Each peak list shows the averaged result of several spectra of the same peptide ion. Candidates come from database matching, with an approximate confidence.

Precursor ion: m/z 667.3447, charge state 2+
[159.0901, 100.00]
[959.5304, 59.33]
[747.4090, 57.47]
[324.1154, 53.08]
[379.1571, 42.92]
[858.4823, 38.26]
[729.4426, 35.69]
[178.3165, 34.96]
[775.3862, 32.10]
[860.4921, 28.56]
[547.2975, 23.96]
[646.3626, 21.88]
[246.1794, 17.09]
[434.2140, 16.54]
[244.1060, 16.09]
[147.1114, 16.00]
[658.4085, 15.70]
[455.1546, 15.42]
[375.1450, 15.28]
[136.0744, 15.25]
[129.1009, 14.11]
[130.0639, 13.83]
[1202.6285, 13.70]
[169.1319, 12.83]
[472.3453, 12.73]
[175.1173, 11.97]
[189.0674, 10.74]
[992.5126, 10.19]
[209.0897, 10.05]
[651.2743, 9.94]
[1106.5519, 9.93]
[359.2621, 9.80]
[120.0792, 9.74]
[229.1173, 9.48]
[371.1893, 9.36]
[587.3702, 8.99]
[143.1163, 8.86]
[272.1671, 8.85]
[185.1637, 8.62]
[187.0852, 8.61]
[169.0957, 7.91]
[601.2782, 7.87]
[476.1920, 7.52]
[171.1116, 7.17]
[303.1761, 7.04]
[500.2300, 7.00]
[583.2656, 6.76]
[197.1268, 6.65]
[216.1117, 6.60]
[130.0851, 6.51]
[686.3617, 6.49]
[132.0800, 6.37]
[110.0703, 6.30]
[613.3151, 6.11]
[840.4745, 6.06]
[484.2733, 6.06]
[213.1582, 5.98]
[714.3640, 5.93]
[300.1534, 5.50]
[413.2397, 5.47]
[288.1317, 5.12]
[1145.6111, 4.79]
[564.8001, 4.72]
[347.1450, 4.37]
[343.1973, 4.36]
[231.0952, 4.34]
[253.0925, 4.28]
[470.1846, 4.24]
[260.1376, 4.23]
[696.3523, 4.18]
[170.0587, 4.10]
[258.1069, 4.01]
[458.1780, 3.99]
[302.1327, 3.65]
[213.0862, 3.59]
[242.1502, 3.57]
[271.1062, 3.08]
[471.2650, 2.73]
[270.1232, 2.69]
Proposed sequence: MGWTEAADLIVK - very high, 99%
Mods: none; Theoretical neutral mass: 1332.6748 Da; Intensity explained: 40%; Cleavages seen: 11 of 11; Source protein: Isocitrate dehydrogenase [NADP] (icd, P08200); Protein's organism: Escherichia coli
Peak identities: 129.1009 is y(1)-H2O; 130.0851 is y(1)-NH3; 147.1114 is y(1); 159.0901 is imm. W; 189.0674 is b(2); 246.1794 is y(2); 258.1069 is AAD internal; 300.1534 is ADL internal; 302.1327 is TEA internal; 359.2621 is y(3); 371.1893 is AADL internal; 375.1450 is b(3); 413.2397 is ADLI internal; 458.1780 is b(4)-H2O; 471.2650 is y(9)-H2O++; 472.3453 is y(4); 476.1920 is b(4); 564.8001 is y(10)-NH3++; 587.3702 is y(5); 658.4085 is y(6); 729.4426 is y(7); 840.4745 is y(8)-H2O; 858.4823 is y(8); 959.5304 is y(9); 1145.6111 is y(10); 1202.6285 is y(11)

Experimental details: The biological material was derived from Escherichia coli. Peptide fragmentation: HCD.